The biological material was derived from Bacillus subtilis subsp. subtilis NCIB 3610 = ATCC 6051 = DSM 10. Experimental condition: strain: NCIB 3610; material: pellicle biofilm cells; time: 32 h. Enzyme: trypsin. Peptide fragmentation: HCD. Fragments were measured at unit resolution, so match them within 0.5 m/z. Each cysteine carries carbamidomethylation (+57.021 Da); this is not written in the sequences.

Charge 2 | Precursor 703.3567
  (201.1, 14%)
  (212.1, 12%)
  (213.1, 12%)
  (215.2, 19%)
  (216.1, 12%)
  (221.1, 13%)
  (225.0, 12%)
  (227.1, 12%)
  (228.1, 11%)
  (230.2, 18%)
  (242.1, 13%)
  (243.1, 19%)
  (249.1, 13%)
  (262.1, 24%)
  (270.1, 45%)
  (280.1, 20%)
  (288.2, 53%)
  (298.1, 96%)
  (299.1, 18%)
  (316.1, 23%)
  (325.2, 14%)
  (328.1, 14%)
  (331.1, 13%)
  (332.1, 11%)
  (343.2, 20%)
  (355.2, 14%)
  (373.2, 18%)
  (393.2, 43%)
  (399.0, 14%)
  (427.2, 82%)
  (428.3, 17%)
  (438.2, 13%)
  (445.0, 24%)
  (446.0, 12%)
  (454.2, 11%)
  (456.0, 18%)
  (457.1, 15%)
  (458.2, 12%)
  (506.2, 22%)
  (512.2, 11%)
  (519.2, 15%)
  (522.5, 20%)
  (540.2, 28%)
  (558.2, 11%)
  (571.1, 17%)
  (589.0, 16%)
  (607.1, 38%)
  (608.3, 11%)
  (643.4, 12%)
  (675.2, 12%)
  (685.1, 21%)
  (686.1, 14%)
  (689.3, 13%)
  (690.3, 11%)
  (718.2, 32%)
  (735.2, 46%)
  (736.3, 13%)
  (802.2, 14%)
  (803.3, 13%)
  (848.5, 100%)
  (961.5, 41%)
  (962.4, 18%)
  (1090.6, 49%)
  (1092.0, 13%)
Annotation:
262.1: y2 +DK
393.2: y3 +M
506.2: y4 +I
607.1: y5 +T
735.2: y6 +Q
848.5: y7 +L
961.5: y8 +L
1090.6: y9 +E
316.1: b2 +EW
445.0: b3 +E
558.2: b4 +L
298.1: b2-H2O
427.2: b3-H2O
540.2: b4-H2O
288.2: a2
428.3: b3-H2O isotope
608.3: y5 isotope
736.3: y6 isotope
962.4: y8 isotope
Best match: EWELLQTIMDK, 0.99
PTMs: none; Chemical formula: C63H100N14O20S; Error: +2.1 ppm; Explained intensity: 51%; Source protein: Putative binding protein YtlA (ytlA, C0SP84); Position in protein: 298-308; Protein's organism: Bacillus subtilis; Precursor neutral mass: 1404.699 Da